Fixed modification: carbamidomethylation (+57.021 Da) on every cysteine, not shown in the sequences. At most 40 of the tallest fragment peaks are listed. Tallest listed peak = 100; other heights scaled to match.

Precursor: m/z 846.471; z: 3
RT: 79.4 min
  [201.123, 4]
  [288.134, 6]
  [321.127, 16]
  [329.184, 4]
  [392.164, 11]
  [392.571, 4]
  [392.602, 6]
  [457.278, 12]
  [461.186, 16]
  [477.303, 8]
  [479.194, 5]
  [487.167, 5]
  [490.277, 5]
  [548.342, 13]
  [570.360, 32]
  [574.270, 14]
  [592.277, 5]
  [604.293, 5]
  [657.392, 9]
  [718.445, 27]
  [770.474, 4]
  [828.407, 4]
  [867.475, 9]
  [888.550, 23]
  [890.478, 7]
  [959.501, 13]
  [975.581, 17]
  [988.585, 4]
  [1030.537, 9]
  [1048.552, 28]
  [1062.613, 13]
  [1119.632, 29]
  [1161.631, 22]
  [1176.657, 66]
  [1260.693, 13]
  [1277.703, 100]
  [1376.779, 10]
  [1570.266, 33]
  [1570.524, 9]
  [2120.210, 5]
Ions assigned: {"477.303": "y4", "548.342": "y5 +A", "718.445": "y7 +GL", "888.550": "y9 +GL", "975.581": "y10 +S", "1062.613": "y11 +S", "1119.632": "y12 +G", "1176.657": "y13 +G", "1277.703": "y14 +T", "1376.779": "y15 +V", "321.127": "b2 +(+42.01)-MF", "392.164": "b3 +A", "479.194": "b4 +S", "592.277": "b5 +L", "890.478": "b8 +KGL", "1048.552": "b10 +SA", "1161.631": "b11 +I", "1260.693": "b12 +V", "461.186": "b4-H2O", "574.270": "b5-H2O", "959.501": "b9-H2O", "1030.537": "b10-H2O", "201.123": "internal SL", "329.184": "internal GLSA"}
Assignment: (+42.01)-MFASLKGLSAIVTGGSSGLGLATTKK - 99%
Monoisotopic mass: 2536.3935 Da
Explained intensity: 76%
Bond coverage: 16 of 25
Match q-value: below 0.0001
Measured neutral mass: 2536.391 Da
Order not shown by the fragments: M1-F2, K6-L8, S9-A10, G18-L19, G20-L21, T23-K26

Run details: Sample from Schistosoma mansoni. The sample: material: esophageal fragment; time: adult, 45 days after mouse infection. Proteolytic enzyme: trypsin.